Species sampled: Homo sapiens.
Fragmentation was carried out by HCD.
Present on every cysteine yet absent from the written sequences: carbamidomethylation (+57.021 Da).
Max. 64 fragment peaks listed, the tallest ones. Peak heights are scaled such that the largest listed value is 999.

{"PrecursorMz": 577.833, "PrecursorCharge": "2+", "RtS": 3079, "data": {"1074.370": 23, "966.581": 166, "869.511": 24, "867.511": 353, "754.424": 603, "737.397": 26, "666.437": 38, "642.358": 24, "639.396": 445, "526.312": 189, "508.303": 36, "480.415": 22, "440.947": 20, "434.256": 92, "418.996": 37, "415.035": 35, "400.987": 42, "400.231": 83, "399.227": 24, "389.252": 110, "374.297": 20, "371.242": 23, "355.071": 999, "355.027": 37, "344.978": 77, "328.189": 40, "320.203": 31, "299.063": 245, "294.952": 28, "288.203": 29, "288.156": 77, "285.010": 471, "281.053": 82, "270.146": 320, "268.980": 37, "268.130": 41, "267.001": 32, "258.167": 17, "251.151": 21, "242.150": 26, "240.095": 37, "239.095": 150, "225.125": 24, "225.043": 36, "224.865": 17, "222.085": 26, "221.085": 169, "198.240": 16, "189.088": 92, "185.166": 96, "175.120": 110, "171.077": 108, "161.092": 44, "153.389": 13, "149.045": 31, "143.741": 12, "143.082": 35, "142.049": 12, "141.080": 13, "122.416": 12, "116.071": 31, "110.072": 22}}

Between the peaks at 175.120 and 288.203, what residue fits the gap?
The peaks are 113.083 apart, matching leucine or isoleucine (L/I) with residue mass 113.084.

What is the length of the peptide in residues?
Residue count: 10.

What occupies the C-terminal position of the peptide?
Arginine (R)

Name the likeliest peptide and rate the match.
STVIDIHTLR, 99%

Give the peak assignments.
754.424 is y6 | 639.396 is y5 | 867.511 is y7 | 270.146 is b3-H2O | 526.312 is y4 | 966.581 is y8 | 389.252 is y3 | 175.120 is y1 | 171.077 is b2-H2O | 189.088 is b2 | 434.256 is y7²⁺ | 288.156 is b3 | 161.092 is a2 | 328.189 is int(VID) | 508.303 is y4-H2O | 320.203 is y5²⁺ | 288.203 is y2 | 737.397 is y6-NH3 | 371.242 is y3-H2O | 110.072 is immonium H | 251.151 is int(IH)

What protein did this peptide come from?
Transmembrane protein 200A (TMEM200A, Q86VY9), residues 165 to 174.